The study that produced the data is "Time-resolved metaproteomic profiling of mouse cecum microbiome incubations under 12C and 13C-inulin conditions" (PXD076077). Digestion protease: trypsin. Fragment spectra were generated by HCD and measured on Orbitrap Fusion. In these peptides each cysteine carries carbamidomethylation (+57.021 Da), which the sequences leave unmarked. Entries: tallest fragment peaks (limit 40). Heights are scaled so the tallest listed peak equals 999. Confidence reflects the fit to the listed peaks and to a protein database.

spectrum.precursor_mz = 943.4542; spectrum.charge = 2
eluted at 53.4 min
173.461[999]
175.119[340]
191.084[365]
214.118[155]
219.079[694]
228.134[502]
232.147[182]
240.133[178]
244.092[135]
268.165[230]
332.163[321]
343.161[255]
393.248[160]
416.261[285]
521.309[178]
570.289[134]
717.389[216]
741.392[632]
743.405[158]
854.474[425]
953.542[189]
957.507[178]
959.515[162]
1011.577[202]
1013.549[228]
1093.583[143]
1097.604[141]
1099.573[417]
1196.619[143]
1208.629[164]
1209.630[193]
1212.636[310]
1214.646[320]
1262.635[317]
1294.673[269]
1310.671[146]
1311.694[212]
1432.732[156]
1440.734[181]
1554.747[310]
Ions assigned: 191.084 a2, 219.079 b2, 268.165 b3-CH4SO, 332.163 b3, 343.161 int(NEV), 393.248 y3, 521.309 y4, 741.392 y6, 854.474 y7, 953.542 y8, 1196.619 y10, 1310.671 y11, 1554.747 y13
Candidate: M(+15.99)ALDENNEVIGYQFVK
Confidence: 99%
Other possibilities: none in contention
Calculated monoisotopic mass: 1884.8928 Da
Precursor mass error: +0.6 ppm
Share of listed intensity explained: 37%
Backbone bonds with an ion: 9 of 15
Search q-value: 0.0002
Precursor neutral mass: 1884.894 Da
Order not fixed by the main ion series: M1-A2, D4-E5, N7-E8, G11-Y12, F14-K16